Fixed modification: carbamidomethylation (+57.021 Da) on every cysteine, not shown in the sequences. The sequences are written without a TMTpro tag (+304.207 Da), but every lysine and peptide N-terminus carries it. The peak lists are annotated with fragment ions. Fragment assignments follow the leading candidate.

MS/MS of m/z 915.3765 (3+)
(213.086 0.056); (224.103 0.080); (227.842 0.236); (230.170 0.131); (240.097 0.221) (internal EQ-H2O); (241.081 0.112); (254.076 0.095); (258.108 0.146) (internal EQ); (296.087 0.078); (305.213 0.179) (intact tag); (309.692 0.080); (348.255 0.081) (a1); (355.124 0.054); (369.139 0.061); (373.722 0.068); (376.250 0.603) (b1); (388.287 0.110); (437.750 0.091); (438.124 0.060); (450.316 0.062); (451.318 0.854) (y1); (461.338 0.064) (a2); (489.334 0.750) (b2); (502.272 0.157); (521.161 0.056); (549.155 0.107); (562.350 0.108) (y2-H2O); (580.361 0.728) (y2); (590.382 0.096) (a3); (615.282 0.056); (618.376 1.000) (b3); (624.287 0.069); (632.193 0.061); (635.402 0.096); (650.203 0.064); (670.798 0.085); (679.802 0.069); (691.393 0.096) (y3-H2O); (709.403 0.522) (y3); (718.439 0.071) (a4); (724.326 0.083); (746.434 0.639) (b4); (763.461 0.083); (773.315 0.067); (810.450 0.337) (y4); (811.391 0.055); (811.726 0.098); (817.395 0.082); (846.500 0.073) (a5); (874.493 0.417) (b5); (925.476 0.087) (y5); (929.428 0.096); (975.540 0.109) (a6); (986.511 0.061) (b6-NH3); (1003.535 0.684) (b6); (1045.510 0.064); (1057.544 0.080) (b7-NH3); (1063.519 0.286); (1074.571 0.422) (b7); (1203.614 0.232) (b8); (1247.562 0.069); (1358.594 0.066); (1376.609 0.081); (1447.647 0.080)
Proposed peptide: ALEQQEAES(ph)DS(ph)S(ph)DTEEK
Est. probability: 0.95
Could also be: none close
Modified residues: phosphorylation on S9, phosphorylation on S11 and phosphorylation on S12; Chemical formula: C90[13C]14H171N22[15N]4O53P3; Precursor mass error: +1.0 ppm; Matched intensity: 72%; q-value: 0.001; Protein's organism: Homo sapiens; Neutral mass: 2743.108 Da; Stretches of unproven order: S9-S12

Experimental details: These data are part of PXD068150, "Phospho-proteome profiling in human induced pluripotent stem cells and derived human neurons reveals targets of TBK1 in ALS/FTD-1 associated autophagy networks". The sample analysed here came from Homo sapiens. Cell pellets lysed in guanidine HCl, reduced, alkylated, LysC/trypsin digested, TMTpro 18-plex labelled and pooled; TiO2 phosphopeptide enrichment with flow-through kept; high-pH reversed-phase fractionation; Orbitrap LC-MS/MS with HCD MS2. The sample: method: TMTpro 18-plex, Orbitrap HCD MS2. Peptides were produced with trypsin as the protease. Ion dissociation was performed by HCD.